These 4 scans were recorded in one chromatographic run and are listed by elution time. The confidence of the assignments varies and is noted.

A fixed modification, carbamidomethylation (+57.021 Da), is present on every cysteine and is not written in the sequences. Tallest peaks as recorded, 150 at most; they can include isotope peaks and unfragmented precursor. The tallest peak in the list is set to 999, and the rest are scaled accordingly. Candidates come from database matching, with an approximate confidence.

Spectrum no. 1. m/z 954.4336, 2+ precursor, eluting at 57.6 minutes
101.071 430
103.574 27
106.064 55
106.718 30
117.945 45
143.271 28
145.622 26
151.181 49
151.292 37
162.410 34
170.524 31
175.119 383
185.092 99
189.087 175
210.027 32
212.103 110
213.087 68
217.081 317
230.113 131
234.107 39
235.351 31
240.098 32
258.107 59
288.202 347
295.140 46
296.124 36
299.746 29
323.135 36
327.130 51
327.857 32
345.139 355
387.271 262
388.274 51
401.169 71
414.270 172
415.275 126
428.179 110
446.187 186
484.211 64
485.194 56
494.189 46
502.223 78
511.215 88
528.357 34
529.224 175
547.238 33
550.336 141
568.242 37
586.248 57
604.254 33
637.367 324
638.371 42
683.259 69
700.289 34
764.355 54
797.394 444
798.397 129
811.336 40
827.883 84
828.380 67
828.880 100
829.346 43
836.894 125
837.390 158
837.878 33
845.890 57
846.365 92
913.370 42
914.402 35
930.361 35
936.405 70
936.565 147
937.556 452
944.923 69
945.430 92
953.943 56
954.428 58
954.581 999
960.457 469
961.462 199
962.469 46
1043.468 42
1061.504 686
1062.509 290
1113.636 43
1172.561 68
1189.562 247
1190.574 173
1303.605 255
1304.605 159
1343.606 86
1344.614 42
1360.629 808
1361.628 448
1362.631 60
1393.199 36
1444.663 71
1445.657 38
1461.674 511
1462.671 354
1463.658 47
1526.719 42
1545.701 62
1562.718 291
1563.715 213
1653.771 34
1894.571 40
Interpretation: SEQTTGNQTYCSYVIR at M+1, secure
Molecular formula: C79H123N23O30S | Share of listed intensity explained: 70%
Interpreted peaks: 101.071 immonium Q, 175.119 y1, 189.087 a2, 212.103 QT-18 internal, 217.081 b2, 230.113 QT internal, 240.098 EQ-18 internal, 258.107 EQ internal, 288.202 y2, 327.130 b3-18, 345.139 b3, 387.271 y3, 388.274 y3 13C, 428.179 b4-18, 446.187 b4, 529.224 b5-18, 547.238 b5, 550.336 y4, 586.248 b6-18, 604.254 b6, 637.367 y5, 638.371 y5 13C, 700.289 b7-18, 797.394 y6, 798.397 y6 13C, 836.894 y14-18^2+, 837.390 y14-18^2+ 13C, 845.890 y14^2+, 944.923 precursor-18^2+, 945.430 precursor-18^2+ 13C, 960.457 y7, 961.462 y7 13C, 962.469 y7 13C2, 1061.504 y8, 1062.509 y8 13C, 1189.562 y9, 1190.574 y9 13C, 1303.605 y10, 1304.605 y10 13C, 1343.606 y11-17, 1344.614 y11-17 13C, 1360.629 y11, 1361.628 y11 13C, 1362.631 y11 13C2, 1461.674 y12, 1462.671 y12 13C, 1545.701 y13-17, 1562.718 y13, 1563.715 y13 13C

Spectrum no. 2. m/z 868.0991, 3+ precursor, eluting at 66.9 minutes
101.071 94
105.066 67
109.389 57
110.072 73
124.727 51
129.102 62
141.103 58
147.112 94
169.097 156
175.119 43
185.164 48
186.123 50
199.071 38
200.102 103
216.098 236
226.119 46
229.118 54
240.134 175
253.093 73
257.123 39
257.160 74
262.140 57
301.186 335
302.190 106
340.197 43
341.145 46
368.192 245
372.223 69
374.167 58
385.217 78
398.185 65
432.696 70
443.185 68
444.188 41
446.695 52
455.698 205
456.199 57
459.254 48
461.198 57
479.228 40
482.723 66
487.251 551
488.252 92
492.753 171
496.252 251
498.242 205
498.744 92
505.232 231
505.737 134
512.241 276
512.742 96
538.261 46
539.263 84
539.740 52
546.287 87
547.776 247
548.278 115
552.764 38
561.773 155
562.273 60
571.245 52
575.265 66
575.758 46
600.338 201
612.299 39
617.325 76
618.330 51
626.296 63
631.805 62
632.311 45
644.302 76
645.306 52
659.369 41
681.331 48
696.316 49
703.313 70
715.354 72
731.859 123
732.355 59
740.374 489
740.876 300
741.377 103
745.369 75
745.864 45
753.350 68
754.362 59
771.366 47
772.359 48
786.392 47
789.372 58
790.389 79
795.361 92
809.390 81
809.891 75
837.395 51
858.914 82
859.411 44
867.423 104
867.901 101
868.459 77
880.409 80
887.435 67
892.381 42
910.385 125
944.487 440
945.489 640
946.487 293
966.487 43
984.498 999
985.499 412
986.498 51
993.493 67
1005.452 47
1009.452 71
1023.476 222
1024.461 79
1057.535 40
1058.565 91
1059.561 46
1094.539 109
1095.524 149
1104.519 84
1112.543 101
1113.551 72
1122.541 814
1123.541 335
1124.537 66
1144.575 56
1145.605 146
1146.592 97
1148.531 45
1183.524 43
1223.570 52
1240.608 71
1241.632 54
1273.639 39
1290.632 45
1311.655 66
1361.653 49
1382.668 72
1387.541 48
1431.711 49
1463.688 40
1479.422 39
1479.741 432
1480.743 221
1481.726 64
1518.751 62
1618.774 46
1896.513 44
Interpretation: HDEKDAVDIVPAAQQPTADLPQDK at M+1, secure
Molecular formula: C111H177N31O41 | Share of listed intensity explained: 62% | Protein: Uncharacterized protein (MARPO_0081s0068, A0A2R6WKH0)
Interpreted peaks: 101.071 immonium Q, 110.072 immonium H, 129.102 y1-18, 141.103 PA-28 internal, 147.112 y1, 169.097 PA internal, 200.102 AQ internal, 226.119 QP internal, 229.118 DI internal, 240.134 PAA internal, 253.093 b2, 257.123 QQ internal, 262.140 y2, 341.145 PQD internal, 368.192 PAAQ internal, 398.185 b7^2+, 446.695 b8-18^2+, 455.698 b8^2+, 456.199 b8^2+ 13C, 487.251 y4, 488.252 y4 13C, 492.753 y9^2+, 496.252 PAAQQ internal, 512.241 b9^2+, 512.742 b9^2+ 13C, 547.776 y10-18^2+, 548.278 y10-18^2+ 13C, 552.764 b10-18^2+, 561.773 b10^2+, 562.273 b10^2+ 13C, 600.338 y5, 612.299 y11-17^2+, 681.331 b13^2+, 715.354 y6, 731.859 y14-17^2+, 732.355 y14-17^2+ 13C, 740.374 y14^2+, 740.876 y14^2+ 13C, 741.377 y14^2+ 13C2, 745.369 b14^2+, 745.864 b14^2+ 13C, 786.392 y7, 795.361 b7, 809.390 b15^2+, 809.891 b15^2+ 13C, 887.435 y8, 892.381 b8-18, 910.385 b8, 944.487 y18-18^2+, 966.487 y9-18, 984.498 y9, 985.499 y9 13C, 986.498 y9 13C2, 1005.452 b9-18, 1023.476 b9, 1094.539 y10-18, 1095.524 y10-17, 1104.519 b10-18, 1112.543 y10, 1113.551 y10 13C, 1122.541 b10, 1123.541 b10 13C, 1124.537 b10 13C2, 1223.570 y11-17, 1240.608 y11, 1290.632 b12, 1311.655 y12, 1361.653 b13, 1382.668 y13, 1479.741 y14, 1480.743 y14 13C

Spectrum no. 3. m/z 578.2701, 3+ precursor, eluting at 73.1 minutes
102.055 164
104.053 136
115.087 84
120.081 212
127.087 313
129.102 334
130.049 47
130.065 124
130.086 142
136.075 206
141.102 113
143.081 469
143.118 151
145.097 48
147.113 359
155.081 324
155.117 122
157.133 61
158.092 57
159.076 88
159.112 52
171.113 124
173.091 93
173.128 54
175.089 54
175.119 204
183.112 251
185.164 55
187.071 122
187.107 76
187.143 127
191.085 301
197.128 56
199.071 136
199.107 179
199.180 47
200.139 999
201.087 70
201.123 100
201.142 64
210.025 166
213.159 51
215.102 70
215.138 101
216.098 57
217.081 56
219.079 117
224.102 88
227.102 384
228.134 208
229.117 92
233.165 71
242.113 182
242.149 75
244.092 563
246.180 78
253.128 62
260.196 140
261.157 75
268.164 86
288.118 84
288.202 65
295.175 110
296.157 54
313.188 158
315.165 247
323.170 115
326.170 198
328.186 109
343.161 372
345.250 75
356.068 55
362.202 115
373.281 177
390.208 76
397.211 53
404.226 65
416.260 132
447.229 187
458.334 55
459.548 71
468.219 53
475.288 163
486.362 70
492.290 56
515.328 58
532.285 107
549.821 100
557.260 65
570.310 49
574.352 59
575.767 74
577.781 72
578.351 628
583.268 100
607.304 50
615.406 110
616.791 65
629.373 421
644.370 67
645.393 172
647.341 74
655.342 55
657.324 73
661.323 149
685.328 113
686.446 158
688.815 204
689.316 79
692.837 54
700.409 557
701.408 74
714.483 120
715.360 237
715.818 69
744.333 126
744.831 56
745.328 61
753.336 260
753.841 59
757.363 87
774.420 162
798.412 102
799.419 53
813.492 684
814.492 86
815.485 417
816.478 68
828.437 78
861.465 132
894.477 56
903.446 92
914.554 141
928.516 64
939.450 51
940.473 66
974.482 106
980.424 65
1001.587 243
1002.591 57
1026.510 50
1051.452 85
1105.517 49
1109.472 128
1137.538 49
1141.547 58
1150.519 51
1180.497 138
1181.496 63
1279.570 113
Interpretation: SMEATADDILSYCKK at M+1, favoured
Interpreted peaks: 102.055 immonium E, 104.053 immonium M, 129.102 y1-18, 130.086 y1-17, 136.075 immonium Y, 147.113 y1, 191.085 a2, 219.079 b2, 657.324 y11^2+, 685.328 y5, 692.837 y12^2+, 757.363 y13^2+, 798.412 y6, 799.419 y6 13C, 894.477 y7-17, 1141.547 y9

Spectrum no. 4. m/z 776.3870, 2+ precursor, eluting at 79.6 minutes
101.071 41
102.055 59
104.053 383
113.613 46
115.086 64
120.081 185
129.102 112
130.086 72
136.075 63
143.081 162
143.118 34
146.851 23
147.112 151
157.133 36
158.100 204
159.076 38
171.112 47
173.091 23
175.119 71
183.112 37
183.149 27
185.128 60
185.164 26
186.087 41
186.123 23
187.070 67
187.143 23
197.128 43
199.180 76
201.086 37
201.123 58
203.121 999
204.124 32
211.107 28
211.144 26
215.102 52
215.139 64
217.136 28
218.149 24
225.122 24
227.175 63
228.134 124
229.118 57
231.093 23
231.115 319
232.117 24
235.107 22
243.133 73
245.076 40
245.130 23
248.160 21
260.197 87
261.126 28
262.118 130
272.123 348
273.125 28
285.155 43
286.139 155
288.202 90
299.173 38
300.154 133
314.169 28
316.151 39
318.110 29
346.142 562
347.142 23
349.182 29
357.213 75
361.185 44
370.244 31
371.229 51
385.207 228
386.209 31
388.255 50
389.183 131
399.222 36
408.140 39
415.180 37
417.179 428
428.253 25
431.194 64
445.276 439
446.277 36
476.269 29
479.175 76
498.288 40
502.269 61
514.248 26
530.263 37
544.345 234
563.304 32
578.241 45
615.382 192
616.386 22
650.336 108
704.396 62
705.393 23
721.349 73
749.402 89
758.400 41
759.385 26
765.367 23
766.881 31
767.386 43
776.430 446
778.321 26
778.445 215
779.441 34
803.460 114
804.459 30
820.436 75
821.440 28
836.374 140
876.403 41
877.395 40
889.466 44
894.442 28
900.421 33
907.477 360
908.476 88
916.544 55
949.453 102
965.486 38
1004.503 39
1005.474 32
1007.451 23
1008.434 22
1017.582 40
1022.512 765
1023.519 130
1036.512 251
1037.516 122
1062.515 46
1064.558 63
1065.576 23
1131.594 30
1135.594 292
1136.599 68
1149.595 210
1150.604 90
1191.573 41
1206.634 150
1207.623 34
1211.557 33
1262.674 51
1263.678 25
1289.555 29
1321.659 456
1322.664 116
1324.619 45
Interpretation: MVDAIDEYAVGQLK, secure
Molecular formula: C68H110N16O23S | Share of listed intensity explained: 60% | Termini: one end was not made by the enzyme
Interpreted peaks: 101.071 immonium Q, 102.055 immonium E, 104.053 immonium M, 129.102 y1-18, 130.086 y1-17, 136.075 immonium Y, 143.118 AV-28 internal, 147.112 y1, 157.133 AI-28 internal, 159.076 DA-28 internal, 171.112 AV internal, 185.128 AI internal, 186.087 GQ internal, 187.070 DA internal, 201.123 ID-28 internal, 203.121 a2, 204.124 a2 13C, 215.102 VD internal, 228.134 AVG internal, 229.118 ID internal, 231.115 b2, 232.117 b2 13C, 235.107 YA internal, 245.076 DE internal, 260.197 y2, 285.155 VGQ internal, 286.139 VDA internal, 299.173 GQL internal, 300.154 DAI internal, 346.142 b3, 347.142 b3 13C, 370.244 y3-18, 371.229 y3-17, 388.255 y3, 389.183 a4, 399.222 VDAI internal, 408.140 DEY internal, 415.180 DAID internal, 417.179 b4, 428.253 y4-17, 445.276 y4, 446.277 y4 13C, 479.175 DEYA internal, 502.269 a5, 530.263 b5, 544.345 y5, 615.382 y6, 616.386 y6 13C, 767.386 precursor-18^2+, 778.445 y7, 907.477 y8, 908.476 y8 13C, 1004.503 y9-18, 1008.434 b9, 1022.512 y9, 1023.519 y9 13C, 1135.594 y10, 1136.599 y10 13C, 1206.634 y11, 1321.659 y12, 1322.664 y12 13C

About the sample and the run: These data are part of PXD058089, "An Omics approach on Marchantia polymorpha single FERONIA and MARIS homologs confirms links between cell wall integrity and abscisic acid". Species sampled: Marchantia polymorpha. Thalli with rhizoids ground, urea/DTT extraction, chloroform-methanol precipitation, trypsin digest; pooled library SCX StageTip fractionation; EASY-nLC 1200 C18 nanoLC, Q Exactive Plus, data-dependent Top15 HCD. Experimental condition: run type: fraction series; material: thallus with rhizoids; pooled conditions: Tak-1, Tak-2, Mpfer-1, Mpmri-1; extract: strong cation exchange fractionation; fraction: SCX fraction 5. The protein sample was treated with trypsin for digestion. The peptide ions were fragmented by HCD; the mass spectrometer was Q Exactive Plus.